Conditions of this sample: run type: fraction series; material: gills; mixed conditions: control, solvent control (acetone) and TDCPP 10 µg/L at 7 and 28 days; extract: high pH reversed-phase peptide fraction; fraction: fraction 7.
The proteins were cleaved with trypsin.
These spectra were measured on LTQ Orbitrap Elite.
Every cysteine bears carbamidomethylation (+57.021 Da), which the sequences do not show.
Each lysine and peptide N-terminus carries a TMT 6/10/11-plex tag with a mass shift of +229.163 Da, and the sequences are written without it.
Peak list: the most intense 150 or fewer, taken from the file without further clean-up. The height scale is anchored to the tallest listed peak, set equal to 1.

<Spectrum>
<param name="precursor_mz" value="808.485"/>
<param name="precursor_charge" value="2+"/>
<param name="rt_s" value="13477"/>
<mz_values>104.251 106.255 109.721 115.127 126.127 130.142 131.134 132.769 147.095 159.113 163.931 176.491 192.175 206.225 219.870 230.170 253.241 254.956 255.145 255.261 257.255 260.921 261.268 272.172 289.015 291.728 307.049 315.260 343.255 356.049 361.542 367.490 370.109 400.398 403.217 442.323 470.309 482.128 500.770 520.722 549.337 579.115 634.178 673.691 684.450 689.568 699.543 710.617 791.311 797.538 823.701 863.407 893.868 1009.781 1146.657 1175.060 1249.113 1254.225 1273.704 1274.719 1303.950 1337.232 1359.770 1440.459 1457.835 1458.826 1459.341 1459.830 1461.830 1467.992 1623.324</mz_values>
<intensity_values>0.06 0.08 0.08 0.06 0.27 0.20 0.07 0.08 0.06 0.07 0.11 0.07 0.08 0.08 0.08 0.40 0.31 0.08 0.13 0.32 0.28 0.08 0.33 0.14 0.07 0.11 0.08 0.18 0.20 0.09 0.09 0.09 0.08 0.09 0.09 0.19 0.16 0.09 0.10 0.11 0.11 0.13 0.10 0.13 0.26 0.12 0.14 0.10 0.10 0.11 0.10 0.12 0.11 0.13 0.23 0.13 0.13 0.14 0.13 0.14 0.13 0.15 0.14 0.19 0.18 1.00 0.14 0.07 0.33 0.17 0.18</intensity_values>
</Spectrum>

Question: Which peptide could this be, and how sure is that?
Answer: LVIELFSDVVPR, almost certain, 99%

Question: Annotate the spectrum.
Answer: [(272.172, "y2"), (470.309, "y4"), (343.255, "b1"), (442.323, "b2"), (684.450, "b4"), (797.538, "b5"), (1146.657, "b8"), (255.145, "y2-NH3"), (315.260, "a1"), (230.170, "cleaved tag"), (126.127, "tag reporter"), (130.142, "tag reporter"), (131.134, "tag reporter")]

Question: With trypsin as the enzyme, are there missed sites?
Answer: The peptide contains none.